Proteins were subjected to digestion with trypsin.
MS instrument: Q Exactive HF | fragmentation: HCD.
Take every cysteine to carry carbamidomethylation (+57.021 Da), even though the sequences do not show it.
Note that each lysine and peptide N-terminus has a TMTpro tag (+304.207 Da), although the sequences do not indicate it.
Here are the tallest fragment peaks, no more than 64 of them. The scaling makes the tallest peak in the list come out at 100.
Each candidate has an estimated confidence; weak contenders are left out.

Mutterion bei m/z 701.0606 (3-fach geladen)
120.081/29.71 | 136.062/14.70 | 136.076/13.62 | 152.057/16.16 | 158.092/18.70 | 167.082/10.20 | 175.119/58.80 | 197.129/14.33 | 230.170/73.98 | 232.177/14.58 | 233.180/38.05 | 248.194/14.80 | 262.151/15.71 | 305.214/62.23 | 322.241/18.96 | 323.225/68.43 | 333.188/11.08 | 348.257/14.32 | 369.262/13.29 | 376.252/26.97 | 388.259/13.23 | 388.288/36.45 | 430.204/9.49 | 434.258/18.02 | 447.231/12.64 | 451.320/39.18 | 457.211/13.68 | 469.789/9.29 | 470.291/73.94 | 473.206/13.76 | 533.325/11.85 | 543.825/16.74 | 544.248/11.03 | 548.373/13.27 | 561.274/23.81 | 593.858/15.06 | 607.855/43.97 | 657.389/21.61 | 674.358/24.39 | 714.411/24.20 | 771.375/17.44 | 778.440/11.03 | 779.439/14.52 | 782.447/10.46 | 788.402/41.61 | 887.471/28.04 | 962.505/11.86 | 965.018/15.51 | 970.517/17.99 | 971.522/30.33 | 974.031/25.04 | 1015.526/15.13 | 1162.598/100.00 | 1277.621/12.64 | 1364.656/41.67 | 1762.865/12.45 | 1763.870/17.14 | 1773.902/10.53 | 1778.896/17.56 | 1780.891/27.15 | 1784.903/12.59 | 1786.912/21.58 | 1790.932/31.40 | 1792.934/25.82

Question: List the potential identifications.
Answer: KSDFQVNLNNASR
Confidence in the match: very high
Runners-up: n/a

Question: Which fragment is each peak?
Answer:
mz,ion
120.081,imm(F)
158.092,y1-17
175.119,y1
262.151,y2
305.214,cleaved tag
333.188,y3
369.262,b1(2+)
430.204,y4-17
447.231,y4
470.291,b3(2+)
543.825,b4(2+)
544.248,y5-17
561.274,y5
607.855,b5(2+)
657.389,b6(2+)
674.358,y6
714.411,b7(2+)
771.375,y7-17
788.402,y7
887.471,y8
1015.526,y9
1162.598,y10
1277.621,y11
1364.656,y12

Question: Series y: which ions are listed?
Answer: y1, y2, y3, y4, y5, y6, y7, y8, y9, y10, y11 and y12.

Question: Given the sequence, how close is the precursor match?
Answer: Referenced to the computed m/z of 701.0597, the error is +1.3 ppm.

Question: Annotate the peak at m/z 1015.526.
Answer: At m/z 1015.526: y9, corresponding to the last 9 residues (QVNLNNASR), charge 1+.

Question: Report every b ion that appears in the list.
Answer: b1, b3, b4, b5, b6 and b7.